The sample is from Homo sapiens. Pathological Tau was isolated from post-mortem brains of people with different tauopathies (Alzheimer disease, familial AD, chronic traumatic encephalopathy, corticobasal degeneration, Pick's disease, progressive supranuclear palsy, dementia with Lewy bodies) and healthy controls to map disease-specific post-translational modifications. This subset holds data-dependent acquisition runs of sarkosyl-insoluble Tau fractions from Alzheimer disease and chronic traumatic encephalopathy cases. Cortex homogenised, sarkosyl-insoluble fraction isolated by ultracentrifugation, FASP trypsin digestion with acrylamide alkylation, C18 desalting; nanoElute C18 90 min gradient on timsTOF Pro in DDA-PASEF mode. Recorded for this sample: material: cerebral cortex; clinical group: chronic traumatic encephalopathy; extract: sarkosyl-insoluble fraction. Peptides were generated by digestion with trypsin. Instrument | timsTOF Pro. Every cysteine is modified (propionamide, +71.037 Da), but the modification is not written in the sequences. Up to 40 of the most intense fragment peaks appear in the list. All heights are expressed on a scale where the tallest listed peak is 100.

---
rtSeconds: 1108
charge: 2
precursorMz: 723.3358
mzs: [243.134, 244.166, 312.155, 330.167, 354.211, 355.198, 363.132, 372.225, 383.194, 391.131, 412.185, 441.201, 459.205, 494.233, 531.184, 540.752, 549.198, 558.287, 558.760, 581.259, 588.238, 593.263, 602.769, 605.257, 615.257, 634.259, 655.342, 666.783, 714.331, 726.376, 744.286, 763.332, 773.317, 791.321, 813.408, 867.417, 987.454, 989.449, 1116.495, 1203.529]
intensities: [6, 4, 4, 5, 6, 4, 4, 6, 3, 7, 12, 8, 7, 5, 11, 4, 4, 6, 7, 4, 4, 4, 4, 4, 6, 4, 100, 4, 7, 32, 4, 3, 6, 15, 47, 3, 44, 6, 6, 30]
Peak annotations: b2 243.134 | y2 244.166 | b3-H2O 312.155 | b3 330.167 | y3-H2O 354.211 | y3-NH3 355.198 | y3 372.225 | PGEQ internal 412.185 | b4-H2O 441.201 | b4 459.205 | y9++ 494.233 | y5 558.287 | y10++ 558.760 | y11-H2O++ 593.263 | y6 655.342 | y12++ 666.783 | parent-H2O++ 714.331 | y7 726.376 | a7 763.332 | b7-H2O 773.317 | b7 791.321 | y8 813.408 | y9 987.454 | y10 1116.495 | y11 1203.529
Rank 1: LESECSAPGEQPK, confident
Calculated monoisotopic mass: 1444.6504 Da
Mass error: +4.6 ppm
Intensity explained: 84%
Bonds covered: 10 of 12